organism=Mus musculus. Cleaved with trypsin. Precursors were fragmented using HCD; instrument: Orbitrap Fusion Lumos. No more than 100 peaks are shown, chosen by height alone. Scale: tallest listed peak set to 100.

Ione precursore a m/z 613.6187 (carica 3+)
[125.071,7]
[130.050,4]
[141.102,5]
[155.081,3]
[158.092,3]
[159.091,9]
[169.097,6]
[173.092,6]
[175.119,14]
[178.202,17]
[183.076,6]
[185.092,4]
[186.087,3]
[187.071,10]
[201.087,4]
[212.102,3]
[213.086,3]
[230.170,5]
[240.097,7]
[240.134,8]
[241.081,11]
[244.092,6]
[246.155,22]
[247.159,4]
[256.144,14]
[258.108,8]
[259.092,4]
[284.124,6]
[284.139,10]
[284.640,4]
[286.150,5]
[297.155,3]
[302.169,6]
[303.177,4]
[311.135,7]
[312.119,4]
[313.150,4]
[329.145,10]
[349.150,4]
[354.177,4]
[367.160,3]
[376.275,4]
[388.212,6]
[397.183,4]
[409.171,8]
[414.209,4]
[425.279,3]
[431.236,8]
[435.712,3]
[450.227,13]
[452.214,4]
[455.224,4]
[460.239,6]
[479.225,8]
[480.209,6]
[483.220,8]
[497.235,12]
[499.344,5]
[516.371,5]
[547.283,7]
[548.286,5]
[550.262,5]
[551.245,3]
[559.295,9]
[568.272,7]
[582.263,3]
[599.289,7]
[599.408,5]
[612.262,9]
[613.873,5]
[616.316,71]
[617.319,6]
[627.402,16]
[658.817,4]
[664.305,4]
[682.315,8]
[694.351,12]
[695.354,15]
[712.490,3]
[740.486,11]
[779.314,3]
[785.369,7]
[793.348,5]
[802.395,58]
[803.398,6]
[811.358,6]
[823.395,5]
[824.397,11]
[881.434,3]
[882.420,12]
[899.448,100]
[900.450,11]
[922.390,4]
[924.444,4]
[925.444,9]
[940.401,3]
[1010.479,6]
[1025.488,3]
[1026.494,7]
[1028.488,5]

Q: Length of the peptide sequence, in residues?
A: Its length is 17 residues.

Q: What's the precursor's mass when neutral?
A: The expression (m/z − 1.00728) × 3 evaluates to 1837.834 Da.

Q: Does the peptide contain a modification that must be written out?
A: No, none to report.

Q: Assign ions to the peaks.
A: 899.45 -> y7, 616.32 -> y5, 802.40 -> y6, 175.12 -> y1, 256.14 -> int(PW-CO), 450.23 -> y7^2, 497.24 -> b5, 882.42 -> y7-NH3, 241.08 -> b2-NH3, 900.45 -> y7 isotope, 329.15 -> b3, 284.14 -> int(PW), 187.07 -> int(GE), 159.09 -> W immonium, 559.30 -> y4, 240.13 -> int(APA), 483.22 -> int(PAAGGE), 409.17 -> b4-NH3, 258.11 -> b2, 431.24 -> y3, 479.23 -> b5-H2O, 682.32 -> b8, 240.10 -> b2-H2O, 311.14 -> b3-H2O, 568.27 -> b6, 599.29 -> y5-NH3, 785.37 -> y6-NH3, 803.40 -> y6 isotope, 480.21 -> b5-NH3, 811.36 -> b9, 173.09 -> int(EA-CO), 183.08 -> int(EA-H2O), 169.10 -> int(AP), 1010.48 -> y8-H2O, 617.32 -> y5 isotope, 244.09 -> int(GGE), 1028.49 -> y8, 286.15 -> y2-NH3, 793.35 -> b9-H2O, 141.10 -> int(AP-CO), 550.26 -> b6-H2O, 303.18 -> y2, 259.09 -> int(EE), 312.12 -> b3-NH3, 922.39 -> b10-H2O, 664.31 -> b8-H2O, 354.18 -> int(PAAGG), 414.21 -> y3-NH3, 201.09 -> int(EA), 158.09 -> y1-NH3, 186.09 -> int(GQ), 940.40 -> b10, 297.16 -> int(PAAG), 551.25 -> b6-NH3

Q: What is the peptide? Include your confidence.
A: QEAPAAGGEEPWGQQQR
Confidence: 0.99

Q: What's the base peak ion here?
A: m/z 899.448 = y7; the last 7 residues (PWGQQQR), charge 1+.

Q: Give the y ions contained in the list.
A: y1, y2, y3, y4, y5, y6, y7 and y8.